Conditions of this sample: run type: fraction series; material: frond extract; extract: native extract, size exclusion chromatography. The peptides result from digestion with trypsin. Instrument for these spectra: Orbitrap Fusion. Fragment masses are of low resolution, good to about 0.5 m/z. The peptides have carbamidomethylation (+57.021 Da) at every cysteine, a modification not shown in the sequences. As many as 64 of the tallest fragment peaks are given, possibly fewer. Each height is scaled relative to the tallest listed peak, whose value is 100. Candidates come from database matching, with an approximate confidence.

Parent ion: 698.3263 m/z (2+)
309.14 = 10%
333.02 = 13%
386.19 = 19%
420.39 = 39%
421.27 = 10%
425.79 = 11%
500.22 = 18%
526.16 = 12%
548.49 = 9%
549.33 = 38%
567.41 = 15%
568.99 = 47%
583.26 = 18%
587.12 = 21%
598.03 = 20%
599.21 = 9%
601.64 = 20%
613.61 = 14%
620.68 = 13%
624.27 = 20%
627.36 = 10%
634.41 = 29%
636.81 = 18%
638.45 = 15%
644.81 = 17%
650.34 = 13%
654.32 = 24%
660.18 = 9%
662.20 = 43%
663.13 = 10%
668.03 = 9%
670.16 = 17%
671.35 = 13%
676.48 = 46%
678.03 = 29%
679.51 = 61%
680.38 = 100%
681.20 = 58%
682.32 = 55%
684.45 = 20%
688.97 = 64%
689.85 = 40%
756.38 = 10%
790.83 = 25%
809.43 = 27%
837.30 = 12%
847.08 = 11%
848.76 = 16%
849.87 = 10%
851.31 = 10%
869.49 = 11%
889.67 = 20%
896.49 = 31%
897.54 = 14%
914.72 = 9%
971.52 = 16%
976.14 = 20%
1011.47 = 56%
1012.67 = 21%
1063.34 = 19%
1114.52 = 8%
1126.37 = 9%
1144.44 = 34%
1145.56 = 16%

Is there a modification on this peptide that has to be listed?
Yes, specifically cyclisation to pyroglutamate on the N-terminus.

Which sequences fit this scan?
(pyro)-QAAMDSLFESVSK (prob. 99%)

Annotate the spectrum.
688.97	prec-H2O^2
1011.47	y9
420.39	y4
549.33	y5
1144.44	b11-H2O
896.49	y8
809.43	y7
587.12	b6
1063.34	b10
500.22	b5
1145.56	b11-H2O+i
897.54	y8+i
333.02	y3
421.27	y4+i